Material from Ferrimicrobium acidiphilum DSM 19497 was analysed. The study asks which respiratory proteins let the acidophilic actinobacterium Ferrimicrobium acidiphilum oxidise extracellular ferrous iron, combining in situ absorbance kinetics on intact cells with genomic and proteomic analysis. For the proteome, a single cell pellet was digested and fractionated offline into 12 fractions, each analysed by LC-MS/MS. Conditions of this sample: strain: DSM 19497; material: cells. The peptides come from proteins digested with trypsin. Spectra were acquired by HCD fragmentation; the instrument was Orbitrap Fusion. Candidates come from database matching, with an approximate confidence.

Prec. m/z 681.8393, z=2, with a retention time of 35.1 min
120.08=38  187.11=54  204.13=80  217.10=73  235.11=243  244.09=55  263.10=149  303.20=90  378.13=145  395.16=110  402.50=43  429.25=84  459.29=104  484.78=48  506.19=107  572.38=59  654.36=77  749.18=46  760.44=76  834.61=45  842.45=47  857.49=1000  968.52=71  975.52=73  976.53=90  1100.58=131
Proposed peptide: N(deam)FDQPGMIGVVGK
Conf.: 95%
Not ruled out: none in contention
Modified residues: deamidation on N1 | Elemental formula: C60H95N15O19S | Calculated mass: 1361.6649 Da | Precursor mass error: -0.7 ppm | Explained intensity: 77% | Cleavages seen: 8 of 12 | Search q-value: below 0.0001 | From protein: D-3-phosphoglycerate dehydrogenase (serA, A0A0D8FW32) | Protein's organism: Ferrimicrobium acidiphilum | Precursor neutral mass: 1361.664 Da | Order taken from the database: N1-F2, G6-M7, G9-V10, G12-K13
Marked peaks:
120.08=38[imm. F]  187.11=54[y(2)-NH3]  204.13=80[y(2)]  217.10=73[unknown]  235.11=243[a(2)]  244.09=55[internal-DQ]  263.10=149[b(2)]  303.20=90[y(3)]  378.13=145[b(3)]  395.16=110[unknown]  402.50=43[unknown]  429.25=84[y(9)++]  459.29=104[y(5)]  484.78=48[unknown]  506.19=107[b(4)]  572.38=59[y(6)]  654.36=77[unknown]  749.18=46[unknown]  760.44=76[y(8)]  834.61=45[unknown]  842.45=47[unknown]  857.49=1000[y(9)]  968.52=71[unknown]  975.52=73[unknown]  976.53=90[unknown]  1100.58=131[y(11)]